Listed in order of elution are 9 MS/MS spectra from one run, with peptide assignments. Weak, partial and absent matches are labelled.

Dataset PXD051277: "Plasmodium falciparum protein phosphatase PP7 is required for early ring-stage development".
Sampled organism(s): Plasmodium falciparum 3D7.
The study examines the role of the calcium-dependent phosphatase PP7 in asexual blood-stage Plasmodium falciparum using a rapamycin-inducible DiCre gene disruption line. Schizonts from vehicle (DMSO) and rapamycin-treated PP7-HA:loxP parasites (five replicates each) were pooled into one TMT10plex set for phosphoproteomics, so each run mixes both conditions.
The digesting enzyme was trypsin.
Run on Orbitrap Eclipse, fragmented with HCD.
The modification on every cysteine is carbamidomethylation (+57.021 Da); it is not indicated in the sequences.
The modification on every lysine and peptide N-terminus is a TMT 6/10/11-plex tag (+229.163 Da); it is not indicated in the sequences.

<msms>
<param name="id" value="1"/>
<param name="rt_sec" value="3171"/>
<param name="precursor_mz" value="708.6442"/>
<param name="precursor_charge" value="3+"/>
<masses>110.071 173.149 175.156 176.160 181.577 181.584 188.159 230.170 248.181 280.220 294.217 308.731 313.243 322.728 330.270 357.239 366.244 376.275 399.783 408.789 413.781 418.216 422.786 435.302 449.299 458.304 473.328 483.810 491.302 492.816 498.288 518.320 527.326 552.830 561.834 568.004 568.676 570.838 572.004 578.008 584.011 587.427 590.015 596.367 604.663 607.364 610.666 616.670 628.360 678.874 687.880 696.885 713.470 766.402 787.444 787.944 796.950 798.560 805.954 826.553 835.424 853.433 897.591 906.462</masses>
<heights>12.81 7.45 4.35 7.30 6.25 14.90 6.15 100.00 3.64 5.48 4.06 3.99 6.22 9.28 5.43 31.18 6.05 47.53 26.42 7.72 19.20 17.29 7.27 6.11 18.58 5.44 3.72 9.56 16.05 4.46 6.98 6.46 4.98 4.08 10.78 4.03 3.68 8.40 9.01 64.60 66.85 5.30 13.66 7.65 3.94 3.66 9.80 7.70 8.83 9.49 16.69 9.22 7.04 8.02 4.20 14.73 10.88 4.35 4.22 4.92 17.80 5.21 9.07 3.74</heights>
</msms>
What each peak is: 376.275 (y1 +K), 491.302 (y2 +D), 628.360 (y3 +H), 587.427 (b1 +K), 294.217 (b1^2), 322.728 (b2^2 +G), 498.288 (b5^2 +S[Phospho]IA), 713.470 (b3-H3PO4), 357.239 (b3-H3PO4^2), 826.553 (b4-H3PO4), 413.781 (b4-H3PO4^2), 897.591 (b5-H3PO4), 449.299 (b5-H3PO4^2), 110.071 (imm. H), 230.170 (intact tag)
Proposed peptides:
#1 KGS[Phospho]IAS[Phospho]S[Phospho]S[Phospho]HDK (0.98)
PTMs: phosphorylation on S3, phosphorylation on S6, phosphorylation on S7 and phosphorylation on S8
Calculated mass: 2122.9112 Da
Intensity explained: 37%
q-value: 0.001
From protein: CCAAT-box DNA binding protein subunit B (PF3D7_0618000, C6KT20)
Position in protein: 293-303
Measured neutral mass: 2122.911 Da

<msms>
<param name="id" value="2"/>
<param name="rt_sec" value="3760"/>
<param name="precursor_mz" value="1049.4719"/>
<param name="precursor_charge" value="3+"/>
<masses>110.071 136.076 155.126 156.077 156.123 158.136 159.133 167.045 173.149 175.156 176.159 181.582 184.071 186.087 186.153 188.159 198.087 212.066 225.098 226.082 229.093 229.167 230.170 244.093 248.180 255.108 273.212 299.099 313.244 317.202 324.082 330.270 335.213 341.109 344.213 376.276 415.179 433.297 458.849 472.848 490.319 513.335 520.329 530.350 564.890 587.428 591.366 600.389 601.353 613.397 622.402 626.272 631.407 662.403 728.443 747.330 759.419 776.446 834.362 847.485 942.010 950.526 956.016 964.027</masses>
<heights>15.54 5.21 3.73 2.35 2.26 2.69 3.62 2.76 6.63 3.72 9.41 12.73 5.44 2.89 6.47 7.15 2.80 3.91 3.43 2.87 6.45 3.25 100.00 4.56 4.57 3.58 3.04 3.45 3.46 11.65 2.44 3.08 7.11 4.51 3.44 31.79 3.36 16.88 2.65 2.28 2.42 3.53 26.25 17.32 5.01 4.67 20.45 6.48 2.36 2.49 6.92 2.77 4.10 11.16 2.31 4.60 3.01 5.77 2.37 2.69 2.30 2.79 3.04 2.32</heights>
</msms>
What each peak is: 376.276 (y1 +K), 433.297 (y2 +G), 530.350 (y3 +P), 759.419 (y5 +ND), 747.330 (b4), 834.362 (b5 +S), 110.071 (imm. H), 136.076 (imm. Y), 230.170 (intact tag)
Proposed peptides:
#1 CNQDSYSTNEEPLSNHS[Phospho]INDPGK isolated at M+2 (0.25)
#2 CNQDSYSTNEEPLS[Phospho]NHSINDPGK isolated at M+2 (0.20)
#3 CNQDSY[Phospho]STNEEPLSNHSINDPGK isolated at M+2 (0.15)
#4 CNQDSYS[Phospho]TNEEPLSNHSINDPGK isolated at M+2 (0.10)
Measured neutral mass: 3145.394 Da (M+2 peak)

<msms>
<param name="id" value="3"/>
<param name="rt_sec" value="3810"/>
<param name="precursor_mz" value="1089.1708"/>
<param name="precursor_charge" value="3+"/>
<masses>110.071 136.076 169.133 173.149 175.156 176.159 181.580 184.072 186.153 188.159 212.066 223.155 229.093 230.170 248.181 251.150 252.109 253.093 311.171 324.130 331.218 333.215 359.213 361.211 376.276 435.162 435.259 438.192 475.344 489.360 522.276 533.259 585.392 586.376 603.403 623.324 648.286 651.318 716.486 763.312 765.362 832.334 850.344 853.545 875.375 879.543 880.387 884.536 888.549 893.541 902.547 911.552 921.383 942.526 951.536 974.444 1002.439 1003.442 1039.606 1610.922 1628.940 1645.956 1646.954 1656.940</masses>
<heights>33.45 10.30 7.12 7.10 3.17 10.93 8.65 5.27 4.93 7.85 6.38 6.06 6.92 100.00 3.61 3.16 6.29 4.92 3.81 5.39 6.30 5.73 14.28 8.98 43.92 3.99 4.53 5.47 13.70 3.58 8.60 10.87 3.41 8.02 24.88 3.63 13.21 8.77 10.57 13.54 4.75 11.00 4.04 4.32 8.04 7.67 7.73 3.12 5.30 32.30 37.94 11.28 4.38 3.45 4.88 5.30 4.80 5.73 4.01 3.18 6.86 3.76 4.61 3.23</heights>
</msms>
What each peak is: 376.276 (y1 +K), 475.344 (y2 +V), 603.403 (y3 +Q), 716.486 (y4 +I), 853.545 (y5 +H), 1039.606 (y7 +GE), 361.211 (b1 +M), 533.259 (b3 +GD), 648.286 (b4 +D), 763.312 (b5 +D), 850.344 (b6 +S), 921.383 (b7 +A), 585.392 (y3-H2O), 586.376 (y3-NH3), 832.334 (b6-H2O), 1002.439 (b8-H2O), 333.215 (a1), 311.171 (int. PVN), 324.130 (int. GEH), 110.071 (imm. H), 230.170 (intact tag), 1003.442 (b8-H2O iso1)
Proposed peptides:
#1 MGDDDSAVNNNGSS[Phospho]PVNNQGEHIQVK isolated at M+1 (0.65)
#2 MGDDDSAVNNNGS[Phospho]SPVNNQGEHIQVK isolated at M+1 (0.20)
From protein: Small ubiquitin-related modifier (PF3D7_0505800, Q8I444)
Position in protein: 1-26
Measured neutral mass: 3264.491 Da (M+1 peak)

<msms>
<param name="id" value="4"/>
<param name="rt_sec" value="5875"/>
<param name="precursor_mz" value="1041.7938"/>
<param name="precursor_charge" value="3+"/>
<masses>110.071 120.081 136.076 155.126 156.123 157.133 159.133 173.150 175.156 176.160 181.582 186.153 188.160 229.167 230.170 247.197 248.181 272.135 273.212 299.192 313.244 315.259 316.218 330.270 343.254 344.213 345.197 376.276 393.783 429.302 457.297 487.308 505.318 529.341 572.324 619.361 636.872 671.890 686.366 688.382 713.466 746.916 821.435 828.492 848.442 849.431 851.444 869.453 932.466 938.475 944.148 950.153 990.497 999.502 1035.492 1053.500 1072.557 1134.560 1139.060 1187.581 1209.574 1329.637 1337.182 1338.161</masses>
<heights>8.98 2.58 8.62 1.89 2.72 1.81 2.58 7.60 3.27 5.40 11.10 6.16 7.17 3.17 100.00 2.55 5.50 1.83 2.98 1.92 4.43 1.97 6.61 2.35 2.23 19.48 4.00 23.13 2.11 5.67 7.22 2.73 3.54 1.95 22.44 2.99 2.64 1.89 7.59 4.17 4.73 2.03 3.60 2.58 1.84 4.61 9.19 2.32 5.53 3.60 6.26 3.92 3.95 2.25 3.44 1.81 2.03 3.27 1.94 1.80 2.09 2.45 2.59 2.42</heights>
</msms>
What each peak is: 376.276 (y1 +K), 505.318 (y2 +E), 619.361 (y3 +N), 344.213 (b1 +N), 457.297 (b2 +L), 572.324 (b3 +D), 686.366 (b4 +N), 849.431 (b5 +Y), 487.308 (y2-H2O), 688.382 (y4-H3PO4), 851.444 (y5-H3PO4), 932.466 (b6-H3PO4), 1209.574 (b8-H3PO4), 848.442 (b10-H3PO4^2), 316.218 (a1), 429.302 (a2), 821.435 (a5), 136.076 (imm. Y), 230.170 (intact tag)
Proposed peptides:
#1 NLDNYT[Phospho]YNEKVS[Phospho]DYS[Phospho]NEK (0.90)
#2 NLDNYT[Phospho]Y[Phospho]NEKVSDYS[Phospho]NEK (0.05)
PTMs: phosphorylation on T6, phosphorylation on S12 and phosphorylation on S15
Calculated mass: 3122.3533 Da
Intensity explained: 61%
From protein: Polyadenylate-binding protein-interacting protein 1, putative (PF3D7_1107300, Q8IIS9)
Position in protein: 2049-2066
Measured neutral mass: 3122.360 Da

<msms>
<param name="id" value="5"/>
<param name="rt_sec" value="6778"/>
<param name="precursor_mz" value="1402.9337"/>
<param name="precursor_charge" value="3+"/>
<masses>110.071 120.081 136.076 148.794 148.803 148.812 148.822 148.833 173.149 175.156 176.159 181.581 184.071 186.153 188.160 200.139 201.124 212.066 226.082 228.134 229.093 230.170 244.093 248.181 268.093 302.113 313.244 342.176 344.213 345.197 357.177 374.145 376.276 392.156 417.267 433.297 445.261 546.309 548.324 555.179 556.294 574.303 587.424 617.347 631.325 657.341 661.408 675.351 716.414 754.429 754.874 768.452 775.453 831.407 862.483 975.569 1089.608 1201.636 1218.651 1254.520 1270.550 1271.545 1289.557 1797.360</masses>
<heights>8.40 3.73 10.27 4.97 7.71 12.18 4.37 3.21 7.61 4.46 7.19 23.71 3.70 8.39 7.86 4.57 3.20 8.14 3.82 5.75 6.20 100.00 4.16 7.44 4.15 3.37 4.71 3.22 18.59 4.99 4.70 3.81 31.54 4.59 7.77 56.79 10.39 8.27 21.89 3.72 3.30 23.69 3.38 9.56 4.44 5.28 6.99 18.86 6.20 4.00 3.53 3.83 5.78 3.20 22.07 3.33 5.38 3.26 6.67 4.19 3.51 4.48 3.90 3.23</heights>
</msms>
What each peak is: 376.276 (y1 +K), 433.297 (y2 +G), 548.324 (y3 +D), 661.408 (y4 +I), 775.453 (y5 +N), 862.483 (y6 +S), 975.569 (y7 +I), 1089.608 (y8 +N), 1218.651 (y9 +E), 1254.520 (y31^3), 344.213 (b1 +N), 445.261 (b2 +T), 574.303 (b3 +E), 675.351 (b4 +T), 1201.636 (y9-NH3), 556.294 (b3-H2O), 657.341 (b4-H2O), 831.407 (b6-H3PO4), 417.267 (a2), 546.309 (a3), 200.139 (int. NI-CO), 201.124 (int. IS), 226.082 (int. EN-H2O), 228.134 (int. NI), 229.093 (int. NN), 244.093 (int. EN), 342.176 (int. NNI), 357.177 (int. NIE), 392.156 (int. YNN), 136.076 (imm. Y), 230.170 (intact tag)
Proposed peptides:
#1 NTETSS[Phospho]NNNDT[Phospho]PSNNNDTSSYNNIENISNIDGK isolated at M+1 (0.15)
#2 NTETS[Phospho]SNNNDT[Phospho]PSNNNDTSSYNNIENISNIDGK isolated at M+1 (0.10)
#3 NTETSSNNNDT[Phospho]PSNNNDTSS[Phospho]YNNIENISNIDGK isolated at M+1 (0.05)
#4 NTETSSNNNDT[Phospho]PSNNNDTS[Phospho]SYNNIENISNIDGK isolated at M+1 (0.05)
Measured neutral mass: 4205.779 Da (M+1 peak)

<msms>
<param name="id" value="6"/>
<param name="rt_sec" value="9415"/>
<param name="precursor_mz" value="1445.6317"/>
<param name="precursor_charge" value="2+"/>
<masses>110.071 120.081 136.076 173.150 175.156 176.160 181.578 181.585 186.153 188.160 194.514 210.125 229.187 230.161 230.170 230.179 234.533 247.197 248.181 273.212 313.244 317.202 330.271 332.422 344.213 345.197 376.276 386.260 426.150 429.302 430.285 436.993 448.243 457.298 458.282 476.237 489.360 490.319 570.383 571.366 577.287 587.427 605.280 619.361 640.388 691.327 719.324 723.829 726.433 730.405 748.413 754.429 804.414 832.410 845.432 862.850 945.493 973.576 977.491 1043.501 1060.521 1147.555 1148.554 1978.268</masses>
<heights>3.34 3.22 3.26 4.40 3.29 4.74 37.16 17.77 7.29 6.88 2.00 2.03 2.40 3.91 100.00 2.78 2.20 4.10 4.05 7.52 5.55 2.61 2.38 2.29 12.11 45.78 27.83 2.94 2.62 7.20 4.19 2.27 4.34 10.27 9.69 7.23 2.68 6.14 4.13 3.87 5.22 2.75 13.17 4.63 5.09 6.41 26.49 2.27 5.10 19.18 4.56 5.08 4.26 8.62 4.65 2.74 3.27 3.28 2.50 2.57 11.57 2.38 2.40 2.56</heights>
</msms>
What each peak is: 376.276 (y1 +K), 490.319 (y2 +N), 748.413 (y5 +GSN), 345.197 (b1 +D), 476.237 (b2 +M), 605.280 (b3 +E), 719.324 (b4 +N), 832.410 (b5 +I), 945.493 (b6 +L), 1060.521 (b7 +D), 1147.555 (b8 +S), 730.405 (y5-H2O), 845.432 (y6-NH3), 862.850 (y12-NH3^2), 1043.501 (b7-NH3), 317.202 (a1), 448.243 (a2), 577.287 (a3), 691.327 (a4), 804.414 (a5), 136.076 (imm. Y), 230.170 (intact tag), 1148.554 (b8 iso1)
Proposed peptides:
#1 DMENILDSLNY[Phospho]NS[Phospho]QNGSNNK isolated at M+2 (0.40)
#2 DMENILDSLNY[Phospho]NS[Phospho]QN[Deamidated]GSNNK isolated at M+1 (0.15)
#3 DMENILDSLNYNS[Phospho]QNGS[Phospho]NNK isolated at M+2 (0.15)
#4 DMENILDS[Phospho]LNYNS[Phospho]QNGSNNK isolated at M+2 (0.10)
Measured neutral mass: 2889.249 Da (M+2 peak)

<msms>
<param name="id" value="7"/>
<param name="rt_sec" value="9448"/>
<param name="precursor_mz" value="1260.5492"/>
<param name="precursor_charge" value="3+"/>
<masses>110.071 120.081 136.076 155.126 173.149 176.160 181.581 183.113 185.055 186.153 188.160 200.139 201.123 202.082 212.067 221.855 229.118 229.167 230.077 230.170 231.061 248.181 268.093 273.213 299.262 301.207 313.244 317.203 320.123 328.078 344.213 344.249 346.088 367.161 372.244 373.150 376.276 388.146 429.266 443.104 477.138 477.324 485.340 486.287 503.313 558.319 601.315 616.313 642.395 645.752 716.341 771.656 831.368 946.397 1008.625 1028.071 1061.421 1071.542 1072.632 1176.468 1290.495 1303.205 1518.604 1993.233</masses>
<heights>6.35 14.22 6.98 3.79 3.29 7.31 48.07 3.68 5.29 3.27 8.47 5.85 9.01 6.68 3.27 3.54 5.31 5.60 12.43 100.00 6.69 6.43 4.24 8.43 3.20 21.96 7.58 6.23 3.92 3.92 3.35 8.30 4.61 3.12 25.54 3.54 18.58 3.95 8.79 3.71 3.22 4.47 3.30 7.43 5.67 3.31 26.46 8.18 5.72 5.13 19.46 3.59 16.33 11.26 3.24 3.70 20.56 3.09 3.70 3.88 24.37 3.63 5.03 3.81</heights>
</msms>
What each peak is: 301.207 (b1 +A), 372.244 (b2 +A), 429.266 (b3 +G), 486.287 (b4 +G), 601.315 (b5 +D), 716.341 (b6 +D), 831.368 (b7 +D), 946.397 (b8 +D), 1061.421 (b9 +D), 1290.495 (b11 +ND), 1518.604 (b13 +ID), 273.213 (a1), 344.249 (a2), 230.077 (int. GGD), 320.123 (int. FGD), 346.088 (int. DDD), 120.081 (imm. F), 230.170 (intact tag)
Proposed peptides:
#1 AAGGDDDDDNDIDLFGDDDDNTKDS[Phospho]ASNLLL (0.35)
#2 AAGGDDDDDNDIDLFGDDDDNTKDSAS[Phospho]NLLL (0.35)
#3 AAGGDDDDDNDIDLFGDDDDNT[Phospho]KDSASNLLL (0.20)
From protein: Elongation factor 1-beta (PF3D7_0913200, Q8I320)
Position in protein: 101-131
Measured neutral mass: 3778.626 Da

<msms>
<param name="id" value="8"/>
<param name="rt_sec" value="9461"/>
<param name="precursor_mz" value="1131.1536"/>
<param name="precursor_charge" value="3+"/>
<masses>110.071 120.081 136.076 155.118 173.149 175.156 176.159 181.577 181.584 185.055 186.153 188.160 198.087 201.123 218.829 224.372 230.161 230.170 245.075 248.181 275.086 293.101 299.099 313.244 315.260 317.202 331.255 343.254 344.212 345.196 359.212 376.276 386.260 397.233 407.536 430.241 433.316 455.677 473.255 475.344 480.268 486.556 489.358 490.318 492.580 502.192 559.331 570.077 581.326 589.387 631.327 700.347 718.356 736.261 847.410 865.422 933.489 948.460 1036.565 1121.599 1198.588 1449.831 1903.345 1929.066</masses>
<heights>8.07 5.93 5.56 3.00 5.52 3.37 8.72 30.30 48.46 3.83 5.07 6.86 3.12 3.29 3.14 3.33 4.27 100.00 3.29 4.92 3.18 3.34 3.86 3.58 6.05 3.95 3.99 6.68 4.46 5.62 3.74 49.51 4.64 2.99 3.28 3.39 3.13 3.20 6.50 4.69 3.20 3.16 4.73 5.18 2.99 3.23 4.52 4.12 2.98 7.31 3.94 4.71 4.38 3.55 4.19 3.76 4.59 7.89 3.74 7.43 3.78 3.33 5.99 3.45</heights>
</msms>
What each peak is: 376.276 (y1 +K), 475.344 (y2 +V), 589.387 (y3 +N), 1121.599 (y8), 359.212 (b1 +E), 473.255 (b2 +N), 631.327 (b4 +TG), 718.356 (b5 +S), 865.422 (b6 +F), 700.347 (b5-H2O), 847.410 (b6-H2O), 948.460 (b7-H3PO4), 120.081 (imm. F), 230.170 (intact tag)
Proposed peptides:
#1 ENTGSFT[Phospho]FS[Phospho]SDSNS[Phospho]NLLSDTTQNVK (0.10)
#2 ENTGSFT[Phospho]FS[Phospho]SDS[Phospho]NSNLLSDTTQNVK (0.10)
#3 ENTGSFT[Phospho]FS[Phospho]S[Phospho]DSNSNLLSDTTQNVK (0.10)
#4 ENTGSFT[Phospho]FSS[Phospho]DSNS[Phospho]NLLSDTTQNVK (0.10)
Measured neutral mass: 3390.439 Da

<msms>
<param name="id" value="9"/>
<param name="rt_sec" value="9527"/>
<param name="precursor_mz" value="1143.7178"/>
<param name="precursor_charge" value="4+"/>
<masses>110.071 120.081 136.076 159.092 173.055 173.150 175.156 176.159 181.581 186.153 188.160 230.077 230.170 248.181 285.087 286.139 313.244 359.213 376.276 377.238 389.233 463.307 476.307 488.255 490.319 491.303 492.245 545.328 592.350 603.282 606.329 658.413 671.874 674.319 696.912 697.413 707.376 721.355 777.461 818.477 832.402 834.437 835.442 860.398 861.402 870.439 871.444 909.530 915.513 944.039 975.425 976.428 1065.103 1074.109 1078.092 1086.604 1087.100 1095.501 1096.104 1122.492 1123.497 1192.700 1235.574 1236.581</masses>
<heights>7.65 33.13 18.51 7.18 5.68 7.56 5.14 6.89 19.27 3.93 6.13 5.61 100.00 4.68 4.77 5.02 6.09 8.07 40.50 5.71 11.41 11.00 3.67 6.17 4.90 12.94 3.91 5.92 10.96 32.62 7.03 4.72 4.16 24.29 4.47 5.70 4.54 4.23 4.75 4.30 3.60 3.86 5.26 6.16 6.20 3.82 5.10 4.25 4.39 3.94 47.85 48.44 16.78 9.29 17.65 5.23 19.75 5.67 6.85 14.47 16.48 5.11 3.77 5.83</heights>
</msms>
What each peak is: 376.276 (y1 +K), 463.307 (y2 +S), 592.350 (y3 +E), 707.376 (y4 +D), 870.439 (y5 +Y), 359.213 (b1 +E), 488.255 (b2 +E), 603.282 (b3 +D), 674.319 (b4 +A), 860.398 (b5 +W), 975.425 (b6 +D), 1122.492 (b7 +F), 1235.574 (b8 +L), 1236.581 (y17-H3PO4^2), 832.402 (a5), 120.081 (imm. F), 136.076 (imm. Y), 159.092 (imm. W), 230.170 (intact tag), 861.402 (b5 iso1), 976.428 (b6 iso1), 1123.497 (b7 iso1)
Proposed peptides:
#1 EEDAWDFLY[Phospho]NDNT[Phospho]EEDNQES[Phospho]DTTNKYDESK (0.25)
#2 EEDAWDFLY[Phospho]NDNT[Phospho]EEDNQESDT[Phospho]TNKYDESK (0.10)
#3 EEDAWDFLY[Phospho]NDNTEEDNQES[Phospho]DT[Phospho]TNKYDESK (0.10)
#4 EEDAWDFLYNDNT[Phospho]EEDNQES[Phospho]DT[Phospho]TNKYDESK (0.05)
Measured neutral mass: 4570.842 Da